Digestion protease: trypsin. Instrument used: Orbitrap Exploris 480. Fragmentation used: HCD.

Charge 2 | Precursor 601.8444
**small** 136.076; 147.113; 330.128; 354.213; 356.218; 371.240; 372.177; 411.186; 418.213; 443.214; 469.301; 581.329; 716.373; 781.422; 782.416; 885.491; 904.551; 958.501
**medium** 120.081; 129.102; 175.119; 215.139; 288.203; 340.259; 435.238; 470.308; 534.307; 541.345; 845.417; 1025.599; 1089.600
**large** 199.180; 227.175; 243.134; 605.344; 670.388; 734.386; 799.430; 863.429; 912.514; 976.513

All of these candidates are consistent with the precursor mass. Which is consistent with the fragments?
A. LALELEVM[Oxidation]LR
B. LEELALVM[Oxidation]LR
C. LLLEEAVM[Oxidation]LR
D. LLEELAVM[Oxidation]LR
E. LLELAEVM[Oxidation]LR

Option C: LLLEEAVM[Oxidation]LR. Counting the matched b and y ions gives 5 for A, 7 for B, 12 for C, 9 for D and 10 for E.

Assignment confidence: confident, 99%
Peak labels: y(1) = 175.119, a(2) = 199.180, int LE-CO = 215.139, b(2) = 227.175, int LE = 243.134, y(2) = 288.203, int EEA = 330.128, b(3) = 340.259, int LLE = 356.218, y(3)-CH4SO = 371.240, int LEE = 372.177, y(3)-NH3 = 418.213, y(3) = 435.238, int LEEA = 443.214, b(4) = 469.301, y(4)-CH4SO = 470.308, y(4) = 534.307, y(5)-CH4SO = 541.345, y(5) = 605.344, y(6)-CH4SO = 670.388, y(6)-H2O = 716.373, y(6) = 734.386, y(7)-CH4SO = 799.430, y(7)-H2O = 845.417, y(7) = 863.429, y(8)-CH4SO = 912.514, y(8)-H2O = 958.501, y(8) = 976.513, y(9)-CH4SO = 1025.599, y(9) = 1089.600